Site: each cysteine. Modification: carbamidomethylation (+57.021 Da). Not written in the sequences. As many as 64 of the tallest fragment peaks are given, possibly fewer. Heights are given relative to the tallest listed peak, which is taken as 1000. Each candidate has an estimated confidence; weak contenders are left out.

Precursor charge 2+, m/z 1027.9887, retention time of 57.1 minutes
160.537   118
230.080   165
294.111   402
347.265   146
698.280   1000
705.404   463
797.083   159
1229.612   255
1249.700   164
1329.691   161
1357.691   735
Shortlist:
- ILNHLNPNQGQQPSGYM(ox)Q, 0.60
Neutral mass: 2053.963 Da
Matched peaks:
ion	m/z
y2	294.111
y6	698.280
b6	705.404
b12	1357.691

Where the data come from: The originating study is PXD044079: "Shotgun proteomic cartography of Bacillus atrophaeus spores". Source organism: Bacillus atrophaeus ATCC 9372. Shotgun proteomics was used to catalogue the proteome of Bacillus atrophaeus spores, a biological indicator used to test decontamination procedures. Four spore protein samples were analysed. Conditions of this sample: strain: ATCC 9372; material: spores; extract: SDS-PAGE single band, trypsin digest. The protein sample was treated with trypsin for digestion. Spectra were acquired on Q Exactive HF.